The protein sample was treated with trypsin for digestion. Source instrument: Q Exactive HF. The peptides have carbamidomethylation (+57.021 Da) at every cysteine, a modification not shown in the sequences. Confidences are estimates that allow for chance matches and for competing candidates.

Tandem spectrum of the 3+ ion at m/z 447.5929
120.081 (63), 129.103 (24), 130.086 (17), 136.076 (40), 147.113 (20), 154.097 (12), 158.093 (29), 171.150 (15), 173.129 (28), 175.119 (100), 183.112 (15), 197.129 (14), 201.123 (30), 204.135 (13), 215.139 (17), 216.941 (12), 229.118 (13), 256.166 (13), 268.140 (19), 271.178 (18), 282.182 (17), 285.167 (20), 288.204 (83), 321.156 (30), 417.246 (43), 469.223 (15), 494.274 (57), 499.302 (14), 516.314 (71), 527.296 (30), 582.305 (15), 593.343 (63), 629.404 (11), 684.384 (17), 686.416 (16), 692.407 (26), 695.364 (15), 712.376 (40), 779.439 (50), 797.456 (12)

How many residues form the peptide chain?
A total of 11 residues.

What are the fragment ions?
175.12: y1, 288.20: y2, 516.31: y4, 417.25: y3, 712.38: b6, 527.30: b4, 158.09: y1-NH3, 285.17: b2, 268.14: b2-NH3, 271.18: y2-NH3, 684.38: a6, 686.42: y6, 499.30: a4, 229.12: int VE, 797.46: y7-NH3, 629.40: y5

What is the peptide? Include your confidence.
QRLEQGLVELR (0.99)
Probable co-eluting peptide: ISVVGVYR, 2+, precursor 446.77. Ions: 201.12: b2, 494.27: y4, 593.34: y5, 692.41: y6, 779.44: y7